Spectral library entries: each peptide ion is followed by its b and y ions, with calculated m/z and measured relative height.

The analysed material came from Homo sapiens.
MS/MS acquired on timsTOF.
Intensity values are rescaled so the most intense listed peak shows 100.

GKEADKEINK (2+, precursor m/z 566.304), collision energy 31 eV
<pre>
315.166 78 "b3+"
374.240 60 "y3+"
386.203 100 "b4+"
501.230 36 "b5+"
503.282 97 "y4+"
629.325 38 "b6+"
631.377 65 "y5+"
746.404 78 "y6+"
758.368 45 "b7+"
817.441 48 "y7+"
871.452 34 "b8+"
946.484 65 "y8+"
985.495 19 "b9+"
</pre>

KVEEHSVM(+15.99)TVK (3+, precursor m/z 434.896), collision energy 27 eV
<pre>
246.181 62 "y2+"
347.229 61 "y3+"
473.737 61 "y8++"
478.729 100 "b8++"
529.253 92 "b9++"
538.258 32 "y9++"
578.787 48 "b10++"
593.333 24 "y5+"
623.315 23 "b5+"
710.347 32 "b6+"
817.424 5 "y7+"
956.451 18 "b8+"
1057.498 18 "b9+"
</pre>

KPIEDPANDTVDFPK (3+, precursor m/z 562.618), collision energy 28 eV
<pre>
339.239 6 "b3+"
353.692 69 "y6++"
391.234 40 "y3+"
506.261 62 "y4+"
552.272 41 "y10++"
583.309 100 "b5+"
605.329 16 "y5+"
680.361 22 "b6+"
706.377 23 "y6+"
721.844 18 "b13++"
751.398 66 "b7+"
821.404 72 "y7+"
865.441 51 "b8+"
935.447 32 "y8+"
980.468 14 "b9+"
1081.516 32 "b10+"
1218.564 62 "y11+"
</pre>

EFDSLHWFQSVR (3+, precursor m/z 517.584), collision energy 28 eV
<pre>
361.219 49 "y3+"
480.246 42 "y7++"
489.278 45 "y4+"
536.788 49 "y8++"
580.304 74 "y9++"
636.346 100 "y5+"
637.817 51 "y10++"
711.352 41 "y11++"
822.426 30 "y6+"
959.485 41 "y7+"
1072.569 30 "y8+"
</pre>

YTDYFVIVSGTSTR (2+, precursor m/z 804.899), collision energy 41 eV
<pre>
363.199 27 "y3+"
380.145 45 "b3+"
521.268 32 "y5+"
543.209 49 "b4+"
608.300 58 "y6+"
690.277 31 "b5+"
707.368 100 "y7+"
789.345 19 "b6+"
820.452 53 "y8+"
919.521 36 "y9+"
1066.589 21 "y10+"
1246.599 22 "b11+"
1344.679 46 "y12+"
</pre>

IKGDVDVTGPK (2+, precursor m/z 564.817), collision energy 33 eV
<pre>
301.187 34 "y3+"
402.235 33 "y4+"
414.235 44 "b4+"
501.303 19 "y5+"
513.303 19 "b5+"
616.330 31 "y6+"
715.398 34 "y7+"
830.425 33 "y8+"
885.468 19 "b9+"
887.447 100 "y9+"
1015.542 32 "y10+"
</pre>

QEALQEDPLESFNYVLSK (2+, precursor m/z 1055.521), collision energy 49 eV
<pre>
234.145 39 "y2+"
258.108 84 "b2+"
329.146 58 "b3+"
347.229 83 "y3+"
442.230 94 "b4+"
446.297 40 "y4+"
570.288 63 "b5+"
609.361 100 "y5+"
699.331 63 "b6+"
723.404 27 "y6+"
814.358 40 "b7+"
870.472 45 "y7+"
957.504 48 "y8+"
1086.547 54 "y9+"
1153.537 9 "b10+"
1296.683 42 "y11+"
1540.753 25 "y13+"
</pre>

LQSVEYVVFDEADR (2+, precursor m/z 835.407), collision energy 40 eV
<pre>
242.150 94 "b2+"
329.182 50 "b3+"
428.250 84 "b4+"
490.226 96 "y4+"
557.293 81 "b5+"
605.253 51 "y5+"
720.356 63 "b6+"
752.321 100 "y6+"
819.425 20 "b7+"
851.389 68 "y7+"
950.458 51 "y8+"
1113.521 43 "y9+"
1242.564 52 "y10+"
1428.664 32 "y12+"
</pre>

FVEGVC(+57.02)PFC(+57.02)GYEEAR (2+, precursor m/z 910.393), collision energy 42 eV
<pre>
246.156 9 "y2+"
247.144 30 "b2+"
375.199 23 "y3+"
376.187 39 "b3+"
433.208 60 "b4+"
504.241 25 "y4+"
532.277 83 "b5+"
667.305 26 "y5+"
692.307 100 "b6+"
724.326 71 "y6+"
789.360 13 "b7+"
884.357 45 "y7+"
936.428 11 "b8+"
1031.425 29 "y8+"
1096.459 18 "b9+"
1128.478 72 "y9+"
1288.509 45 "y10+"
1316.544 8 "b11+"
1387.577 9 "y11+"
1444.598 25 "y12+"
1445.586 19 "b12+"
1573.641 11 "y13+"
1574.629 6 "b13+"
</pre>

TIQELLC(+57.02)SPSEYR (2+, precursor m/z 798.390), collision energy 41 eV
<pre>
338.182 51 "y2+"
343.198 51 "b3+"
472.240 83 "b4+"
585.324 36 "b5+"
651.310 59 "y5+"
698.408 36 "b6+"
738.342 93 "y6+"
858.439 94 "b7+"
898.372 100 "y7+"
1011.456 65 "y8+"
1124.541 20 "y9+"
1253.583 7 "y10+"
1381.642 31 "y11+"
</pre>

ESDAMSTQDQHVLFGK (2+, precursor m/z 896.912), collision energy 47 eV
<pre>
332.109 100 "b3+"
351.203 15 "y3+"
403.146 55 "b4+"
464.287 89 "y4+"
534.186 32 "b5+"
563.355 37 "y5+"
700.414 71 "y6+"
828.473 40 "y7+"
850.325 36 "b8+"
943.500 17 "y8+"
1172.606 38 "y10+"
1230.469 25 "b11+"
1259.638 35 "y11+"
1329.538 22 "b12+"
</pre>

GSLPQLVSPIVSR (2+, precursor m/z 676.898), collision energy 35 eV
<pre>
361.219 46 "y3+"
483.256 42 "b5+"
571.356 46 "y5+"
596.340 55 "b6+"
658.388 100 "y6+"
757.457 84 "y7+"
782.441 59 "b8+"
870.541 59 "y8+"
992.578 8 "b10+"
998.599 30 "y9+"
1095.652 58 "y10+"
</pre>